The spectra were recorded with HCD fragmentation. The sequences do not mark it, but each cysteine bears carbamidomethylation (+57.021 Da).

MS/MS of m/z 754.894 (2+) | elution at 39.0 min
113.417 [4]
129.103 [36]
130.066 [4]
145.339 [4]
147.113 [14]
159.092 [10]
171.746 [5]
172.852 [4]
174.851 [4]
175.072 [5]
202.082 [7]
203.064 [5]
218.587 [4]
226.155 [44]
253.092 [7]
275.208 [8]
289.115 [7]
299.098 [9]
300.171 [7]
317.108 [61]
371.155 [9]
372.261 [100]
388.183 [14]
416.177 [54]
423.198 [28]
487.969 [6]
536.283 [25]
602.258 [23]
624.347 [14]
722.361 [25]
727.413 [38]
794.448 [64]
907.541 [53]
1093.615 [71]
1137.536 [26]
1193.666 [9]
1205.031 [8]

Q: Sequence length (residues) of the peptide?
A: Length: 13 residues.

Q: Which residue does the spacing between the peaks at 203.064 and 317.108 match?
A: They sit 114.044 apart, and that matches asparagine (N) (residue mass 114.043).

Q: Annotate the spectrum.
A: 147.113 y1 +K; 275.208 y2 +K; 372.261 y3 +P; 624.347 y5 +HD; 794.448 y7 +GL; 907.541 y8 +I; 1093.615 y9 +W; 203.064 b2 +DS; 317.108 b3 +N; 416.177 b4 +V; 602.258 b5 +W; 1137.536 b10; 129.103 y1-18; 299.098 b3-18; 175.072 a2; 289.115 a3; 388.183 a4; 202.082 internal SN; 226.155 internal PK; 253.092 internal HD; 300.171 internal WI; 423.198 internal GLHD; 159.092 Imm-W

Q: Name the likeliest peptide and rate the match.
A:
#1 DSNVWIGLHDPKK, probability 99%